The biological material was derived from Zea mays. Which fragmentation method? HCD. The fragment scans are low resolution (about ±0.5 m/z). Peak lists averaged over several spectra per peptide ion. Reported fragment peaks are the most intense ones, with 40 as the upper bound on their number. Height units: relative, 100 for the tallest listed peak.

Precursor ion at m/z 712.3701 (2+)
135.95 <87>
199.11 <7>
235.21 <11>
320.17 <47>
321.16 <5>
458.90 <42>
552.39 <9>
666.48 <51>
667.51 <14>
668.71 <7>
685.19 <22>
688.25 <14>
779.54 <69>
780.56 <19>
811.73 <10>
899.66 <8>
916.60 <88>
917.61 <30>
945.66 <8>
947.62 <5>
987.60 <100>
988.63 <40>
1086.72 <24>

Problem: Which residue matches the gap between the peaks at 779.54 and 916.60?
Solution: The step is 137.06; histidine (H) has residue mass 137.06 and matches it.

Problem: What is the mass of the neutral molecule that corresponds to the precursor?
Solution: 1422.726 Da, obtained as 2 × (m/z − 1.00728).

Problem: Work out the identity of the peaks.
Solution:
552.39  y4
666.48  y5
779.54  y6
916.60  y7
458.90  y7 2+
987.60  y8
1086.72  y9
899.66  y7-NH3
320.17  b3-H2O
945.66  a9
667.51  y5 isotope
780.56  y6 isotope
917.61  y7 isotope
988.63  y8 isotope

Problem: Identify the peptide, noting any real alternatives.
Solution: {"SSYVAHINTYLR": 0.99}

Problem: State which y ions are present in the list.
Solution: y4, y5, y6, y7, y8 and y9.

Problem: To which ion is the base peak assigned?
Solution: That's y8 at m/z 987.60, in other words the last 8 residues (AHINTYLR), charge 1+.

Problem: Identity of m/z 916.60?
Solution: You are looking at y7 at m/z 916.60, which corresponds to the last 7 residues (HINTYLR), charge 1+.